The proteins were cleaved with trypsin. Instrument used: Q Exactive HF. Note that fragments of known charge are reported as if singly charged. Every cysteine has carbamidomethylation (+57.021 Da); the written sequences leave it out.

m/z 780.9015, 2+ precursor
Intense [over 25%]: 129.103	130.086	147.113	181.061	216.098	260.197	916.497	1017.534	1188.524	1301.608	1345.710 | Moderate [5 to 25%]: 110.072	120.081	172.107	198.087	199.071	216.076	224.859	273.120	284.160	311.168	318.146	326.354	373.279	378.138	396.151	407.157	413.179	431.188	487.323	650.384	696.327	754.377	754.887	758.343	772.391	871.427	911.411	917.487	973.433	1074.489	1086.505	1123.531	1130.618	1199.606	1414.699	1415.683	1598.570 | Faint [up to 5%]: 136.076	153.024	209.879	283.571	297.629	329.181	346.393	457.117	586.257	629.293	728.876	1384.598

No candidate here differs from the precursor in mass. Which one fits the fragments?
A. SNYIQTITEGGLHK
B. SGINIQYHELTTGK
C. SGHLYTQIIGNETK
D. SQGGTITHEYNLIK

The answer is D, SQGGTITHEYNLIK. Compare the matched b and y ions: 2 for A, 2 for B, 2 for C and 17 for D.

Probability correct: 99%
Explained peaks: b2 216.098, y1 147.113, y8 1017.534, y12 1345.710, y2 260.197, b12 1301.608, y7 916.497, y1-18 129.103, y1-17 130.086, b11 1188.524, y5 650.384, y9 1130.618, b5-18 413.179, b3 273.120, b2-18 198.087, b13 1414.699, b2-17 199.071, p-17^2 772.391, b5 431.188, y3 373.279, b9 911.411, y4 487.323, b10 1074.489, imm. H 110.072, EYN internal 407.157, b11-17^2 586.257, imm. Y 136.076, y13-17^2 728.876, GGTI internal 329.181